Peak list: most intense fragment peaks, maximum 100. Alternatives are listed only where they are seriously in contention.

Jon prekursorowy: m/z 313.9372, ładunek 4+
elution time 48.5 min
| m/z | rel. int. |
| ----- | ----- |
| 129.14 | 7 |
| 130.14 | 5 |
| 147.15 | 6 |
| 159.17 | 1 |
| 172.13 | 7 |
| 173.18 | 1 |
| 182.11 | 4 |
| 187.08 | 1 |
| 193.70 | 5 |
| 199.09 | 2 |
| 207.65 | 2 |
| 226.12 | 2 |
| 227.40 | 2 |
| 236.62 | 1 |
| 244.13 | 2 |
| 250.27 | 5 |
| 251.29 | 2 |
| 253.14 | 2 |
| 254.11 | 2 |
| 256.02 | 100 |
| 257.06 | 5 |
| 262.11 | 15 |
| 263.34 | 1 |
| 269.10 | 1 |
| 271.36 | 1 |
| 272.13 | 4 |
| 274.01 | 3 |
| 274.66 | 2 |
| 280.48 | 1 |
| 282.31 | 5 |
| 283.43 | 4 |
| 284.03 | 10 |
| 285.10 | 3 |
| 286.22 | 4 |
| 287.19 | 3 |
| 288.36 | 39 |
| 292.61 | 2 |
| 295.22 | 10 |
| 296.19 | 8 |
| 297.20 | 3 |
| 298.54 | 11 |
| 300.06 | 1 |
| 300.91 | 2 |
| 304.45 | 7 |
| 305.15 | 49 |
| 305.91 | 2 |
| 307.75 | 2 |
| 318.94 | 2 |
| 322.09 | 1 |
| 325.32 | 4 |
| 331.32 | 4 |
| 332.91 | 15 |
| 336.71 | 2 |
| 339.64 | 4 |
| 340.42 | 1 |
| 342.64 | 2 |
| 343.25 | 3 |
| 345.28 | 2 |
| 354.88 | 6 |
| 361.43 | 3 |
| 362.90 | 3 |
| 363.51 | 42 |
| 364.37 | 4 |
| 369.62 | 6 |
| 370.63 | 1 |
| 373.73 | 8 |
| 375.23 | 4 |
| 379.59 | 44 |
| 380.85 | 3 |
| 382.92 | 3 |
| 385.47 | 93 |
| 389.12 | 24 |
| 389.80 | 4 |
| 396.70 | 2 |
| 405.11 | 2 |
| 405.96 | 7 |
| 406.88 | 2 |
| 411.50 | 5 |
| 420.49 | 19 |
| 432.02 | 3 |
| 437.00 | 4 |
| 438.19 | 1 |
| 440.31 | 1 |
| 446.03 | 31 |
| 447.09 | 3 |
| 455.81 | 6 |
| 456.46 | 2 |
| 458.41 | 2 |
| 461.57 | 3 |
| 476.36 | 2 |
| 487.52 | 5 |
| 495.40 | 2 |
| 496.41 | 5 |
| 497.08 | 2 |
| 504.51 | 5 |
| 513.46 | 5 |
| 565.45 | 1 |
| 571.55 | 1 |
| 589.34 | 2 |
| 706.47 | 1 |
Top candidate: VKDALHLLTDK
Estimated probability: 99%
Modifications: none; Molecular formula: C56H97N15O17; Precursor error: +0.8 ppm; Explained intensity: 35%; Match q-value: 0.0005; Organism: Bacteroides thetaiotaomicron; Order taken from the database: K2-D3, L5-H6
Peak identities:
  147.15 y(1)
  262.11 y(2)
  476.36 y(4)
  589.34 y(5)
  295.22 y(5) 2+
  420.49 y(7) 2+
  385.47 y(10) 3+
  343.25 b(3)
  332.91 b(6) 2+
  389.12 b(7) 2+
  446.03 b(8) 2+
  298.54 y(8)-H2O 3+ or y(8)-NH3 3+
  363.51 y(6) 2+ or y(3)

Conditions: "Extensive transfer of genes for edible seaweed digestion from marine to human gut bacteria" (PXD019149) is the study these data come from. The sample under study is from Bacteroides thetaiotaomicron. Experimental condition: strain: 3731. Proteolysis was carried out with trypsin. Recorded with CID fragmentation (instrument: LTQ Orbitrap Classic). Fragment masses are of low resolution, good to about 0.5 m/z.